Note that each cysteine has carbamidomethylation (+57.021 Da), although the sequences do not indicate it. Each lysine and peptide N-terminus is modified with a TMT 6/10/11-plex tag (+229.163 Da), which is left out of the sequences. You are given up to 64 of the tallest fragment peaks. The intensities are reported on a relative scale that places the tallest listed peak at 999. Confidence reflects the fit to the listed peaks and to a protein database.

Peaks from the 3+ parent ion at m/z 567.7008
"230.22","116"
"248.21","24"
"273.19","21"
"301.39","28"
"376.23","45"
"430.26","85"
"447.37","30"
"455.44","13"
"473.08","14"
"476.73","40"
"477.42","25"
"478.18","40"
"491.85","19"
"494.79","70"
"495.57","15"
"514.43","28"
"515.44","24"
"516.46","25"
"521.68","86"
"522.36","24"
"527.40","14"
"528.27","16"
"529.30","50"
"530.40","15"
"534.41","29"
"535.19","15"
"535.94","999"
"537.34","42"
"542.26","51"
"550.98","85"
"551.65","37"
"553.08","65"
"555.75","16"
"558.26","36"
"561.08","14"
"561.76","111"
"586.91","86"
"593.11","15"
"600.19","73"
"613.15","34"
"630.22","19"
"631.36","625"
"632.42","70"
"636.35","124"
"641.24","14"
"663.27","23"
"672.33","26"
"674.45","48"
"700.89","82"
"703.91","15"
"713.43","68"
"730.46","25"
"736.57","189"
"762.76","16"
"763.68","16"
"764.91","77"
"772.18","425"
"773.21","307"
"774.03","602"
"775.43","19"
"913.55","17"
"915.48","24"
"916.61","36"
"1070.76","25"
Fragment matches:
  535.94 b6 2+
  631.36 y4
  636.35 y8 2+
  561.76 parent-H2O 3+
  586.91 y7 2+
  430.26 b2
  700.89 y9 2+
  600.19 b4
  494.79 y5 2+
  632.42 y4 isotope
  713.43 b5
  529.30 b3
  376.23 y1
  534.41 y3
  477.42 y2
  1070.76 b6
  273.19 a1
  530.40 b3 isotope
Possible identities:
#1 AEVALKPGTK, 99%
Mods: only the fixed ones
Chemical formula: C69[13C]12H140N15[15N]3O20
Calculated monoisotopic mass: 1700.0805 Da
Backbone bonds with an ion: 9 of 9
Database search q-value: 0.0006
Observed mass: 1700.081 Da

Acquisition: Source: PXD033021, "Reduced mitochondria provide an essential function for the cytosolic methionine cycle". Derived from Paratrimastix pyriformis. Sample conditions: material: cells; tmt channels: differential centrifugation subcellular fractions (LOPIT). Digested with trypsin. Tandem mass spectra were obtained on Orbitrap Fusion by means of CID fragmentation. MS2 resolution: low (0.5 m/z tolerance).